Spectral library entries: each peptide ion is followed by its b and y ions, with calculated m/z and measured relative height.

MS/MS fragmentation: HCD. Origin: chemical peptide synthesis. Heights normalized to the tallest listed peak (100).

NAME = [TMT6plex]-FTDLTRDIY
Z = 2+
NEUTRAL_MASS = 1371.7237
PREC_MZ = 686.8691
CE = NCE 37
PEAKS
(182.081 8) [y1]
(295.165 3) [y2]
(377.239 18) [b1]
(478.286 8) [b2]
(482.277 18) [b6^2]
(539.790 100) [b7^2]
(566.293 5) [y4]
(593.313 96) [b3]
(596.332 11) [b8^2]
(667.341 6) [y5]
(706.397 33) [b4]
(780.425 60) [y6]
(807.445 14) [b5]
(895.452 7) [y7]
(996.500 19) [y8]
$$$$

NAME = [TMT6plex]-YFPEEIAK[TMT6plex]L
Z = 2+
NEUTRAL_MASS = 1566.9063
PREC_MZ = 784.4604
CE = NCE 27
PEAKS
(393.234 66) [b1]
(489.360 12) [y2]
(514.813 2) [y7^2]
(540.302 100) [b2]
(560.397 17) [y3]
(588.347 13) [y8^2]
(637.355 3) [b3]
(673.481 14) [y4]
(718.913 69) [b8^2]
(766.397 11) [b4]
(802.524 14) [y5]
(895.440 14) [b5]
(931.566 4) [y6]
(1008.524 9) [b6]
(1028.619 77) [y7]
(1079.561 5) [b7]
(1175.687 29) [y8]
$$$$

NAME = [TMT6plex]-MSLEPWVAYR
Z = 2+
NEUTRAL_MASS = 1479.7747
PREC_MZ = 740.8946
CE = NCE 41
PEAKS
(175.119 49) [y1]
(338.182 9) [y2]
(361.211 26) [b1]
(409.219 10) [y3]
(448.243 41) [b2]
(508.288 6) [y4]
(561.327 34) [b3]
(690.369 100) [b4]
(694.367 4) [y5]
(787.422 14) [b5]
(791.420 63) [y6]
(920.462 5) [y7]
(973.501 15) [b6]
(1033.547 4) [y8]
(1072.570 4) [b7]
(1120.579 12) [y9]
(1143.607 2) [b8]
$$$$